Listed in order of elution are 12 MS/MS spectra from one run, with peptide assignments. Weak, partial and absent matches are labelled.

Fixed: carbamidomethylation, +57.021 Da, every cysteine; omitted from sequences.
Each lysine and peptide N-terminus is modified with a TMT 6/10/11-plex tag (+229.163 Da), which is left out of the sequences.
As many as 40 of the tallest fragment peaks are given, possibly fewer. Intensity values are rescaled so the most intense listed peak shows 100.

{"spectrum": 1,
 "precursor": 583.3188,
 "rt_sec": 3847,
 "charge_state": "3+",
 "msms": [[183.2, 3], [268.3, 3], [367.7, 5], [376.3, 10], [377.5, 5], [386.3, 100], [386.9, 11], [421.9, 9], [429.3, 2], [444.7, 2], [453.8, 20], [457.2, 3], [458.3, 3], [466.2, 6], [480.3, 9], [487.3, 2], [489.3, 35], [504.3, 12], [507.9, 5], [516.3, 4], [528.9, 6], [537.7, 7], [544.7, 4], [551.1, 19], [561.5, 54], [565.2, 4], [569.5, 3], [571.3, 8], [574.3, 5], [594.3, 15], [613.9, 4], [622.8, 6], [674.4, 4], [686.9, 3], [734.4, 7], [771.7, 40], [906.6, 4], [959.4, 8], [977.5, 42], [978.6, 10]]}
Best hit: AQSAM(ox)N(deam)GAPLGQK (fairly high, 95%)
Theoretical neutral mass: 1746.9340 Da | Bond coverage: 9 of 12 | Protein's organism: Paratrimastix pyriformis
Annotation: y5++ (386.3), y3 (561.5), b8 (977.5), y5 (771.7), b8++ (489.3), b7++ (453.8), b10++ (594.3), y2 (504.3), y1 (376.3), b8 isotope (978.6), y6++ (421.9), b8-H2O++ (480.3), b8-H2O (959.4), b9++ (537.7), b5 (734.4), b11++ (622.8), b9-H2O++ (528.9), y8++ (507.9), b7 (906.6), b11-H2O++ (613.9), b3 (516.3), y4 (674.4), b12++ (686.9), b4-H2O (569.5), b7-H2O++ (444.7), b2 (429.3), y2-NH3 (487.3)

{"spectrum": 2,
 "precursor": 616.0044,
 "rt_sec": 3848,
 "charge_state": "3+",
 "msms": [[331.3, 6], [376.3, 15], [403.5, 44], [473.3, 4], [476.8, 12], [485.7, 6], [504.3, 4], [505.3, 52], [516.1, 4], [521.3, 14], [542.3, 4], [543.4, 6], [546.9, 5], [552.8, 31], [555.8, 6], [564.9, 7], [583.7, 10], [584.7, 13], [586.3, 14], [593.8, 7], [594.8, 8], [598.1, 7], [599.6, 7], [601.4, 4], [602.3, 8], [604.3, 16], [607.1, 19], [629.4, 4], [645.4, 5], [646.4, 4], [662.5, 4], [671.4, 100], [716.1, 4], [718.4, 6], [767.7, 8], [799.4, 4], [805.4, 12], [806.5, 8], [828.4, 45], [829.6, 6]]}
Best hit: TPGGPTTEASNVQ(deam)K (high, 98%)
Theoretical neutral mass: 1844.9886 Da | Bond coverage: 7 of 13 | Protein's organism: Paratrimastix pyriformis
Annotation: b12++ (671.4), y2 (505.3), y5++ (403.5), y3 or y9++ (604.3), y1 (376.3), y3-H2O (586.3), b9++ (521.3), b8-H2O++ (476.8), y5 (805.4), y5 isotope (806.5), b10++ (564.9), b8++ (485.7), y4 (718.4), b1 (331.3), b4 (542.3)

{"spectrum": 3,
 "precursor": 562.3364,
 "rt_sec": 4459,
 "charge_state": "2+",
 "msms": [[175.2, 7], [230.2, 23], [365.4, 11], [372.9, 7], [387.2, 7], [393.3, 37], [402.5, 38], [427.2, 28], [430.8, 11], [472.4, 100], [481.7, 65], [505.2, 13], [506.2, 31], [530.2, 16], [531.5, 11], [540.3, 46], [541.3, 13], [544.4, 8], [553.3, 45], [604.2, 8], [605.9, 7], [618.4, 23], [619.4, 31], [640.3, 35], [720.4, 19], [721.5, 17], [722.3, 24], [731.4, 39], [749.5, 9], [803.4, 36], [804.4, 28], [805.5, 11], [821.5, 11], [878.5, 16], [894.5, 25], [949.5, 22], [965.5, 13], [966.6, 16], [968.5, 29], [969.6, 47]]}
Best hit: YLITTGAR (high, 99%)
Theoretical neutral mass: 1122.6600 Da | Bond coverage: 7 of 7 | Protein's organism: Paratrimastix pyriformis
Annotation: p-H2O++ (553.3), y7 (731.4), b1 (393.3), b2 (506.2), b3 (619.4), y6 (618.4), b7 (949.5), b4 (720.4), b6 (878.5), y5 (505.2), b5 (821.5), y1 (175.2), y4-NH3 (387.2)

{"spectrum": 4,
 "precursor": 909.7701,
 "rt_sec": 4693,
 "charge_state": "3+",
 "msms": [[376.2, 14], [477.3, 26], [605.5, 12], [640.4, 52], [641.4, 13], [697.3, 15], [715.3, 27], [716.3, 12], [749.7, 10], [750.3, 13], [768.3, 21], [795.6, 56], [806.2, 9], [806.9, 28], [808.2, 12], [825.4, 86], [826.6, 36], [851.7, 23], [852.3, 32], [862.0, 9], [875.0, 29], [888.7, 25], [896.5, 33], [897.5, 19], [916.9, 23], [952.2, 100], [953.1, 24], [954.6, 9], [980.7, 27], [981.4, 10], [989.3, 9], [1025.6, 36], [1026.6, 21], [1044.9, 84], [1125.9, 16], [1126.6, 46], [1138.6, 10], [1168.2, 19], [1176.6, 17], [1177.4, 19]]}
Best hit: CHAVEQSCVECIEAGQYTK (high, 99%)
Theoretical neutral mass: 2726.2868 Da | Bond coverage: 11 of 18 | Protein's organism: Paratrimastix pyriformis
Annotation: b14++ (952.2), y5 (825.4), b16++ (1044.9), b11++ (795.6), y3 (640.4), y5 isotope (826.6), y7 (1025.6), y6 (896.5), b12++ (852.3), b10++ (715.3), b15++ (980.7), y2 (477.3), b13++ (916.9), y7 isotope (1026.6), y4 (768.3), y6 isotope (897.5), b18++ (1176.6), b17++ (1125.9), b4 (697.3), y1 (376.2), y3 isotope (641.4), y8 (1138.6), b6 (954.6)

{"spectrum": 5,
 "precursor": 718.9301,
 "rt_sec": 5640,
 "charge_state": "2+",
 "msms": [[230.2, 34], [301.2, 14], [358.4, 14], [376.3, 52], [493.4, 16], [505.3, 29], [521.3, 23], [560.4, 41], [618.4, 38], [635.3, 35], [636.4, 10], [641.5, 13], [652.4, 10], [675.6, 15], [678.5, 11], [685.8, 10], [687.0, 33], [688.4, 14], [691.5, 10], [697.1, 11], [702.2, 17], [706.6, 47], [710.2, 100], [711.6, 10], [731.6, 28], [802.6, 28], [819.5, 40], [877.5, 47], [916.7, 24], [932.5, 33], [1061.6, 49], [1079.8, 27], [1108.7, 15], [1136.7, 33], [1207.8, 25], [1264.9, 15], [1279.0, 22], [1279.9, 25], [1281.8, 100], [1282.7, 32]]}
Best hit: AGYNALLQ(deam)K (high, 99%)
Theoretical neutral mass: 1435.8441 Da | Bond coverage: 8 of 8 | Protein's organism: Paratrimastix pyriformis
Annotation: p-H2O++ (710.2), y1 (376.3), b8 (1061.6), b6 (819.5), y3 (618.4), b4 (635.3), y8 (1136.7), b7 (932.5), y2 (505.3), y5 (802.6), y4 (731.6), y7 (1079.8), y6 (916.7), b3 (521.3), a3 (493.4), b1 (301.2), b2 or y1-H2O (358.4), b5-H2O (688.4), b4 isotope (636.4)

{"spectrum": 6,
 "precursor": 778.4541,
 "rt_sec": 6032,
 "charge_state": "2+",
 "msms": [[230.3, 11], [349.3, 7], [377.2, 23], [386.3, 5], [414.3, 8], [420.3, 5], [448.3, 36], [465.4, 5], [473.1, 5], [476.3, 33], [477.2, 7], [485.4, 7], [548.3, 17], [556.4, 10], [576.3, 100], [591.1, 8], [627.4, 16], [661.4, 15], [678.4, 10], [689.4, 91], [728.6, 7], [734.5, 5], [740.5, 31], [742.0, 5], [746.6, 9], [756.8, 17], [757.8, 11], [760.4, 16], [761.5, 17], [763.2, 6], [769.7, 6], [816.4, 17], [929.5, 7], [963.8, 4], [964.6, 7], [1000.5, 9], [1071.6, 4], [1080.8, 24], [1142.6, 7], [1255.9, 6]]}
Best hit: ALAAALPQN(deam)STLR (fairly high, 95%)
Theoretical neutral mass: 1554.8932 Da | Bond coverage: 8 of 12
Annotation: y4 (476.3), b6 (740.5), b9 (1080.8), y7 (816.4), b5 (627.4), b4 (556.4), y9 (1000.5), b2 (414.3), y5 (591.1), b3 (485.4), y4 isotope (477.2), y8 (929.5), y11 (1142.6), p-H2O++ (769.7), y12 (1255.9), a2 (386.3), y8++ (465.4), y10 (1071.6)

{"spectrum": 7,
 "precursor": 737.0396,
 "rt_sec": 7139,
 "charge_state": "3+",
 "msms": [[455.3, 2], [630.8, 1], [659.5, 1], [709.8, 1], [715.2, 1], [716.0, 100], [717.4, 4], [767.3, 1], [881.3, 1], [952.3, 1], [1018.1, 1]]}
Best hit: VAN(deam)LYTGPLDDECATAIR (low, 55%)
Annotation: nothing assigned

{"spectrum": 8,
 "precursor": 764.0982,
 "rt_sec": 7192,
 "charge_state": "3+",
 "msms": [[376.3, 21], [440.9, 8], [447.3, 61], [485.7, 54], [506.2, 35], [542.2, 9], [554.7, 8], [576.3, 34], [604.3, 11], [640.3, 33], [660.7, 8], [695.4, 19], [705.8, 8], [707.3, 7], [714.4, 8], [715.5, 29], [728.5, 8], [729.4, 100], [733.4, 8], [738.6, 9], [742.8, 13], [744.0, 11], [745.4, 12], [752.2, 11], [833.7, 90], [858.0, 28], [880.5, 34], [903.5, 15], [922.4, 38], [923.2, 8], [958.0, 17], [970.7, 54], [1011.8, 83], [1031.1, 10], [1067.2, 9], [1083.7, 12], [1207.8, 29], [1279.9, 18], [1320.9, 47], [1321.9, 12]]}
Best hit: PASPIANMPVIHAWEAK (high, 99%)
Theoretical neutral mass: 2289.2709 Da | Bond coverage: 10 of 16 | Protein's organism: Paratrimastix pyriformis
Annotation: b12++ (729.4), y5 (833.7), b8 (1011.8), y2 (447.3), y6 (970.7), b3 or y6++ (485.7), b11 (1320.9), b15++ (922.4), b8++ (506.2), y3 (576.3), b7 (880.5), y9++ (640.3), b10 (1207.8), b14++ (858.0), y1 (376.3), b5 (695.4), y9 (1279.9), b16++ (958.0), y14++ (903.5), y4-NH3 (745.4), b11 isotope (1321.9), y7 (1083.7), b10++ (604.3), a6 (738.6), y10++ (705.8), b7++ (440.9)

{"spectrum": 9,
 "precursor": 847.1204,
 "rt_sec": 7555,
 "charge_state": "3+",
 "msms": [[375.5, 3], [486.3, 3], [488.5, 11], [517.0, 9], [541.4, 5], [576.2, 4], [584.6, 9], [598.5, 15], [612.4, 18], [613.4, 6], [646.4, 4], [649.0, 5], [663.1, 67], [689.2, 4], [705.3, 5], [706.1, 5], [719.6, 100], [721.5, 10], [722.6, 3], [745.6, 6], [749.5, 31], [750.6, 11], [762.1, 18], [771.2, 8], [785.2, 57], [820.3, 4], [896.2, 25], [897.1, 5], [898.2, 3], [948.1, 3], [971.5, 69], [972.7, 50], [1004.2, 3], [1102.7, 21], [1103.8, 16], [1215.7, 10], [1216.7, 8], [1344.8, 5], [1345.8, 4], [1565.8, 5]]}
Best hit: VVLAHPEGYELMPEVIETAGR (high, 99%)
Theoretical neutral mass: 2538.3355 Da | Bond coverage: 12 of 20 | Protein's organism: Paratrimastix pyriformis
Annotation: b11++ (719.6), y9 (971.5), b10++ (663.1), b12++ (785.2), y9 isotope (972.7), b5 (749.5), y16++ (896.2), y10 (1102.7), b4 (612.4), y10 isotope (1103.8), b9++ (598.5), b7++ (488.5), b5 isotope (750.6), a5 (721.5), y11 (1215.7), b8++ (517.0), a4 (584.6), y11 isotope (1216.7), y7 (745.6), b4 isotope (613.4), y12 (1344.8), b3 (541.4), y12 isotope (1345.8), y6 (646.4), b5++ (375.5), b16++ (1004.2), y9++ (486.3)

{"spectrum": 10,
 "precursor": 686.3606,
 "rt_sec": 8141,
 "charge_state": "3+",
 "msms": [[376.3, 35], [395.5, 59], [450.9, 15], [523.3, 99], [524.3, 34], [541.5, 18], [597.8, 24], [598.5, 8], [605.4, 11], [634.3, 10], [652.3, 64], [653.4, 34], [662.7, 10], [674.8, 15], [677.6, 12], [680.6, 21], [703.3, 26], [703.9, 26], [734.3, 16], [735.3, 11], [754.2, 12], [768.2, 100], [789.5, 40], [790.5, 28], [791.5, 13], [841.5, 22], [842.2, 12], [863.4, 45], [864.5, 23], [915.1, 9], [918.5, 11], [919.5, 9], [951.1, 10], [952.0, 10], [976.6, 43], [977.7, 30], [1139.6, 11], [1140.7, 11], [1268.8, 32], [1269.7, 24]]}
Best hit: DIFQ(deam)EIYEHEFK (high, 98%)
Theoretical neutral mass: 2056.0559 Da | Bond coverage: 9 of 11 | Protein's organism: Paratrimastix pyriformis
Annotation: b10++ (768.2), y2 (523.3), y3 (652.3), y4++ (395.5), b5 (863.4), b6 (976.6), y4 (789.5), y1 (376.3), y2 isotope (524.3), y3 isotope (653.4), b8 (1268.8), b6 isotope (977.7), b9++ (703.3), y7++ (597.8), b8 isotope (1269.7), b5 isotope (864.5), b11++ (841.5), p-H2O+++ (680.6), y6++ (541.5), b4 (734.3), b3 (605.4), y5 (918.5), b7 (1139.6), y8++ (662.7)

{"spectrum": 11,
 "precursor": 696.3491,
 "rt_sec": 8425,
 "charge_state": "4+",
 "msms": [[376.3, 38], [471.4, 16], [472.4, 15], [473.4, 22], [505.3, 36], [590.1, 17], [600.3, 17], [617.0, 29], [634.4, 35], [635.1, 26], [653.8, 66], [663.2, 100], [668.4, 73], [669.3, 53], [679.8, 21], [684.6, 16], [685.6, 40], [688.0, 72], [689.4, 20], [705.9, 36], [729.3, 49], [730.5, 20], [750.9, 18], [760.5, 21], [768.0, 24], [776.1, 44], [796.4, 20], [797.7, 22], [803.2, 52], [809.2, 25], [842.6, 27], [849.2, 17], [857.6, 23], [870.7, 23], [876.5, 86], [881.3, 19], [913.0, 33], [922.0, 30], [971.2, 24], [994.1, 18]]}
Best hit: ELQELVQYPVMYPEQYEK with a calcium ion in place of two protons (+37.947 Da); the site is not settled (fairly high, 90%)
Protein's organism: Paratrimastix pyriformis
Annotation: y3 (668.4), b4 (729.3), y10++ (776.1), y1 (376.3), y2 (505.3), b10-H2O++ (705.9), b5 (842.6), y13++ (971.2), y11++ (857.6), y4 (796.4), b14++ (994.1), b3 (600.3)

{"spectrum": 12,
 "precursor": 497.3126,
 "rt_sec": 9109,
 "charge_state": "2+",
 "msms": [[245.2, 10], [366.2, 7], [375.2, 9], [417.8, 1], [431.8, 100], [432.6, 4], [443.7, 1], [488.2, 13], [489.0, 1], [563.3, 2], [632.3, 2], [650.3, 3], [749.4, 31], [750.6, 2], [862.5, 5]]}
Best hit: SFVSVIL (high, 98%)
Theoretical neutral mass: 992.6109 Da | Bond coverage: 4 of 6 | Protein's organism: Paratrimastix pyriformis
Annotation: b5 (749.4), p-H2O++ (488.2), y2 (245.2), b6 (862.5), b4 (650.3), b4-H2O (632.3), b3 (563.3)

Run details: Species sampled: Paratrimastix pyriformis. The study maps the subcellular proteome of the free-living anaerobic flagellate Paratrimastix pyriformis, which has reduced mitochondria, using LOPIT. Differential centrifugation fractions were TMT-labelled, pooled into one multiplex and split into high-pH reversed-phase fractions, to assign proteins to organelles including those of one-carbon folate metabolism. Experimental condition: material: cells; tmt channels: differential centrifugation subcellular fractions (LOPIT). Digestion was done with trypsin. The fragmentation method was CID, and the measurements were made on Orbitrap Fusion. The fragment scans are low resolution (about ±0.5 m/z).